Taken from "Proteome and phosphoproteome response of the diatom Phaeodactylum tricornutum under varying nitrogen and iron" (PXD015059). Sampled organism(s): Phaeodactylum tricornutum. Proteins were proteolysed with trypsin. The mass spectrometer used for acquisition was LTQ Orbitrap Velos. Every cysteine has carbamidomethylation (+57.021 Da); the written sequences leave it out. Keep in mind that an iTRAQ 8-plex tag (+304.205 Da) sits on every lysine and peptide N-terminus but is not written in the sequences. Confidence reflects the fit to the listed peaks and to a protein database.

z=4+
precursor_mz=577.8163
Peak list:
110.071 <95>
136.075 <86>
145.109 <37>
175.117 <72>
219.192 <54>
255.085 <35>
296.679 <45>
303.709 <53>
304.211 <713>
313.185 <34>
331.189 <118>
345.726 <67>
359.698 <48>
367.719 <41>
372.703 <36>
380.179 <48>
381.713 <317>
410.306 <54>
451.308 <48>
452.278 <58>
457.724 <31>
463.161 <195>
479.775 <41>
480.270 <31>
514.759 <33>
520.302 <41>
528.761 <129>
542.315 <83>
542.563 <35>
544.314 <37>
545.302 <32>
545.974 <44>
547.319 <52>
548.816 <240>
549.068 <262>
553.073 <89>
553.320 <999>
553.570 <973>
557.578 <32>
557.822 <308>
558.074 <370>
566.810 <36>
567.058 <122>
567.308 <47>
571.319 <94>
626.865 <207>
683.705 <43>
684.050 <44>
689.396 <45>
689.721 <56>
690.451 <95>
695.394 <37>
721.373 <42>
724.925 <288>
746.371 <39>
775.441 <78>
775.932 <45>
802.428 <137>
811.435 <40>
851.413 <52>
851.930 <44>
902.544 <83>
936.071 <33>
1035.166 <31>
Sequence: MRS(ph)TPVVGGGLFDKR
Confidence in the match: 0.80
Could also be: MRST(ph)PVVGGGLFDKR (prob. 0.20)
The site of the modification is ambiguous.
Protein's organism: Phaeodactylum tricornutum; Precursor neutral mass: 2307.236 Da
What each peak is, assuming the first:
175.117	y1 +R
304.211	y2²⁺ +K
548.816	y7²⁺
626.865	y9²⁺ +VG
724.925	y11²⁺ +PV
775.441	y12²⁺ +T
296.679	b2²⁺ +MR
380.179	b3²⁺ +S(ph)
528.761	b6²⁺ +TPV
851.413	b13²⁺
331.189	b3-H3PO4²⁺
381.713	b4-H3PO4²⁺
479.775	b6-H3PO4²⁺
557.822	b8-H3PO4²⁺
802.428	b13-H3PO4²⁺
553.320	precursor-H3PO4⁴⁺
313.185	int(VVGG)
695.394	int(FDK)
553.570	precursor-H3PO4⁴⁺ iso1